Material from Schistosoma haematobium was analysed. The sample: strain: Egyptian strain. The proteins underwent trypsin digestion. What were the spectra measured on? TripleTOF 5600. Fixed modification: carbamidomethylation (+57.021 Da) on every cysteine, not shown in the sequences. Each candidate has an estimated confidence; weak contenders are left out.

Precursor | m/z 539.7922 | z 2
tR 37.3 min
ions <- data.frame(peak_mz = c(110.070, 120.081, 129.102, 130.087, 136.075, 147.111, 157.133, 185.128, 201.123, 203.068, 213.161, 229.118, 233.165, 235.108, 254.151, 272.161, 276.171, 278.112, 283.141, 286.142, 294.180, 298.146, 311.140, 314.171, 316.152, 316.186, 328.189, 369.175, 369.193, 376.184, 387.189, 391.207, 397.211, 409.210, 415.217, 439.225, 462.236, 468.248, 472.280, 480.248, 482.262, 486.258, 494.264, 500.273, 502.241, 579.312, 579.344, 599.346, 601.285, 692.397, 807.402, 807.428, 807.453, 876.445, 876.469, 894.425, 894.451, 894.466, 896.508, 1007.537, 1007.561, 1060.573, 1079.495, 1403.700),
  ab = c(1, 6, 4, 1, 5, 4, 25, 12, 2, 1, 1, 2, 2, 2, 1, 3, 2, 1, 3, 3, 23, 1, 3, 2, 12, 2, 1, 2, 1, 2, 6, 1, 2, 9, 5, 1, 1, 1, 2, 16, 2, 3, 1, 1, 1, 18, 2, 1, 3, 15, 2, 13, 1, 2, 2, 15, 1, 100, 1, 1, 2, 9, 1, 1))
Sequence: ALSDLVADFK
Confidence: 0.99
Mods: none | Formula: C49H79N11O16 | Theoretical neutral mass: 1077.5706 Da | Precursor error: -0.7 ppm | Matched intensity: 54% | Bonds covered: 9 of 9 | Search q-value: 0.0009 | Neutral mass: 1077.570 Da | Residues the ladder does not order: none
Fragment assignments: 147.111 = y1, 294.180 = y2, 409.210 = y3, 480.248 = y4, 579.312 = y5, 692.397 = y6, 807.428 = y7, 894.451 = y8, 1007.537 = y9, 185.128 = b2, 272.161 = b3, 387.189 = b4, 500.273 = b5, 599.346 = b6, 129.102 = y1-H2O, 130.087 = y1-NH3, 276.171 = y2-H2O, 462.236 = y4-H2O, 876.445 = y8-H2O, 439.225 = y8-NH3++, 254.151 = b3-H2O, 369.175 = b4-H2O, 482.262 = b5-H2O, 157.133 = a2, 472.280 = a5, 201.123 = LS internal, 203.068 = SD internal, 213.161 = LV internal, 229.118 = DL internal, 286.142 = VAD internal, 316.152 = LSD internal, 328.189 = DLV internal, 415.217 = SDLV internal, 120.081 = imm. F